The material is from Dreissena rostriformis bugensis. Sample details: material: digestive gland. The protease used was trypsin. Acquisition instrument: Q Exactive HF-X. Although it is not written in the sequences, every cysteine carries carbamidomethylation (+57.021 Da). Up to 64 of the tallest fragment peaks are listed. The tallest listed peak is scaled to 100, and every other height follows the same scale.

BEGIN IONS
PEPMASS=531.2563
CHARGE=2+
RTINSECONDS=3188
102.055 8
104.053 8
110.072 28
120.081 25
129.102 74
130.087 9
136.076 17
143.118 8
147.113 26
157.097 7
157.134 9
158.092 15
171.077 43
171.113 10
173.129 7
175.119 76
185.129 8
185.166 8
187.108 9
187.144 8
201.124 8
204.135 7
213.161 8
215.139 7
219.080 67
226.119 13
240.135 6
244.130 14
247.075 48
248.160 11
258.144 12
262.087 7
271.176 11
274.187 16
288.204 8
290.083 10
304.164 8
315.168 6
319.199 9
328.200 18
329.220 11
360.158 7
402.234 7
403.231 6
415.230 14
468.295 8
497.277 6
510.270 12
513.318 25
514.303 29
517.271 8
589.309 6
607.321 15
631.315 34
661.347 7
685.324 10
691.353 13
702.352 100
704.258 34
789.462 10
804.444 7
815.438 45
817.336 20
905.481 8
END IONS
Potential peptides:
* DMIANNEVR	99%
Modifications: none
Elemental formula: C42H72N14O16S
Share of listed intensity explained: 39%
Bonds covered: 7 of 8
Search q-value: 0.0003
From protein: DNA replication licensing factor MCM3 (DPMN_068947, A0A9D3Z3D3)
Interpreted peaks:
m/z 102.055: imm E
m/z 104.053: imm M
m/z 158.092: y1-NH3
m/z 175.119: y1
m/z 219.080: a2
m/z 247.075: b2
m/z 274.187: y2
m/z 360.158: b3
m/z 403.231: y3
m/z 517.271: y4
m/z 631.315: y5
m/z 685.324: y6-NH3
m/z 702.352: y6
m/z 815.438: y7